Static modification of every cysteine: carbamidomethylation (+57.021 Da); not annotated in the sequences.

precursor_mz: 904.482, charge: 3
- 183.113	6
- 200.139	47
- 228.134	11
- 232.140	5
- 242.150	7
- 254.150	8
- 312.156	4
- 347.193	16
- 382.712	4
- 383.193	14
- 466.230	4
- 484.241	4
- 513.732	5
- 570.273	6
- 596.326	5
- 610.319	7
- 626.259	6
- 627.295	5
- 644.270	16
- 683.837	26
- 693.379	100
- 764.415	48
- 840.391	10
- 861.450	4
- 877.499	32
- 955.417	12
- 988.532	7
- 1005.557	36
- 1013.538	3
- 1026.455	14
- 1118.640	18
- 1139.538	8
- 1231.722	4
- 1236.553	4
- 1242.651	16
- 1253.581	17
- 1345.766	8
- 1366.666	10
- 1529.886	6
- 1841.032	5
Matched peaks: [(232.140, "y2"), (596.326, "y6"), (693.379, "y7"), (347.193, "y7^2+"), (764.415, "y8"), (382.712, "y8^2+"), (877.499, "y9"), (1005.557, "y10"), (1118.640, "y11"), (1231.722, "y12"), (1345.766, "y13"), (1529.886, "y15"), (1841.032, "y18"), (1242.651, "y24^2+"), (228.134, "b2"), (610.319, "b6"), (1253.581, "b12"), (1366.666, "b13"), (988.532, "y10-17"), (1236.553, "b12-17"), (200.139, "a2"), (242.150, "internal-LQ"), (254.150, "internal-PGV"), (312.156, "internal-PVD"), (383.193, "internal-PGVE"), (484.241, "internal-PGVET"), (644.270, "internal-PGVETC")]
Proposed peptide: NIPGVETCPVDALNLLQLAPGGHLGR
ID confidence: 99%
Other possibilities: none
Elemental formula: C118H195N35O36S; Bond coverage: 14 of 25; From protein: 60S ribosomal protein L4-like protein (CTHT_0061540, G0SFC3); Precursor neutral mass: 2710.424 Da; Stretches of unproven order: N1-I2, P3-E6, T7-C8, P9-D11, G21-L24, G25-R26

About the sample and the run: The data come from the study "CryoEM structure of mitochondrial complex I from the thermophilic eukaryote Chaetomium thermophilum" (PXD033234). This one is from Thermochaetoides thermophila. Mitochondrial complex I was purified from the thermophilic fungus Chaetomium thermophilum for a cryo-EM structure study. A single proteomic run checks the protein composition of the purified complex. Purified complex I reduced with TCEP, alkylated with IAA, digested on S-Trap, C18 desalted; nanoLC on 50 cm C18 column, 45 min gradient, Orbitrap Fusion Lumos data-dependent HCD. Sample details: material: purified mitochondrial complex I. Digested with trypsin. MS instrument: Orbitrap Fusion Lumos | fragmentation: HCD.